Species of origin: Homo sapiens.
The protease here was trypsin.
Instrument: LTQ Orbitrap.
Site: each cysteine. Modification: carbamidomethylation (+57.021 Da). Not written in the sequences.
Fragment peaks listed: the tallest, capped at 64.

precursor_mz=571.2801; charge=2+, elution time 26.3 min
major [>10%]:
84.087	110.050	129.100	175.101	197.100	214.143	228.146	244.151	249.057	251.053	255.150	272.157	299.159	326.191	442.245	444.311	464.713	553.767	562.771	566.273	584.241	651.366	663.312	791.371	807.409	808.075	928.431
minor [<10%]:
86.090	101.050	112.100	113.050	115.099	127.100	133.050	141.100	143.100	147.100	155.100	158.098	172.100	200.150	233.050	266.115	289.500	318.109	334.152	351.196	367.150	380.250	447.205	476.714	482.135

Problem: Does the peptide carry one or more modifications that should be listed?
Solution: No modification to report.

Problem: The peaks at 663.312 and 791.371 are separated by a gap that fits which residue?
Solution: Gap 128.059: glutamine (Q), residue mass 128.059.

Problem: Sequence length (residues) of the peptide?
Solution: Residue count: 9.

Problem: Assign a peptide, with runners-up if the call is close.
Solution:
1. GRHQSLQCR (almost certain)

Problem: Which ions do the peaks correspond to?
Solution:
m/z 197.100: b2-NH3
m/z 334.152: b3-NH3
m/z 464.713: y7 2+
m/z 562.771: precursor-NH3 2+
m/z 566.273: b5
m/z 663.312: y5
m/z 791.371: y6
m/z 807.409: b7
m/z 928.431: y7

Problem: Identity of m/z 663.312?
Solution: What appears at m/z 663.312 is y5, namely the last 5 residues (SLQCR), charge 1+.

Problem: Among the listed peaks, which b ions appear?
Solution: b5 and b7.